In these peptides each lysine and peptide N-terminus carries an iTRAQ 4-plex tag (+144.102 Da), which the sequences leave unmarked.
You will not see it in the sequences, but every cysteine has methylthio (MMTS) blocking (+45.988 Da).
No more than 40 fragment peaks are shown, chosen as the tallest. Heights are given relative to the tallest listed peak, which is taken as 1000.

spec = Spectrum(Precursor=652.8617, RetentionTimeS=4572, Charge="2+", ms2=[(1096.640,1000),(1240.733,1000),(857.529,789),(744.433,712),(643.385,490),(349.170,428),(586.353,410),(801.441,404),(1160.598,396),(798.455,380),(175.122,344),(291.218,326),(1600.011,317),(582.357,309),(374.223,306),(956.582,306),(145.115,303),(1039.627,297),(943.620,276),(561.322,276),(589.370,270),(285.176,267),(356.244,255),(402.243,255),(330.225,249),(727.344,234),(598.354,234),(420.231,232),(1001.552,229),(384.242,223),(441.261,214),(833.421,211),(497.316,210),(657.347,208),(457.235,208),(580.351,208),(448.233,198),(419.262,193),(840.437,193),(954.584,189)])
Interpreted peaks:
175.12	y1+
285.18	y6-NH3++
349.17	b2+
448.23	b3+
497.32	b4-CH4SO+
561.32	b4+
643.39	y7+
744.43	y8+
833.42	b8+
857.53	y9+
956.58	y10+
1039.63	y11-CH4SO+
Candidate: GM[Oxidation]VLTGGGALLR
Estimated probability: 0.90
Modified residues: oxidation on M2 | Theoretical neutral mass: 1303.7404 Da | Error: -24.2 ppm | Matched intensity: 33% | Backbone bonds with an ion: 6 of 11 | Protein's organism: Acidithiobacillus ferrooxidans | Neutral mass: 1303.709 Da | Residues the ladder does not order: G1-M2, A9-L11

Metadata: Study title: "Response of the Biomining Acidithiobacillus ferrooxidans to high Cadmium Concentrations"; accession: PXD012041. Organism of origin: Acidithiobacillus ferrooxidans ATCC 53993. Sample details: strain: ATCC 53993; material: cells; itraq mix: control (114), adapted to 100 mM CdSO4 (115), 60 min shock in 75 mM CdSO4 (116). Proteins were digested with trypsin. Run on TripleTOF 5600.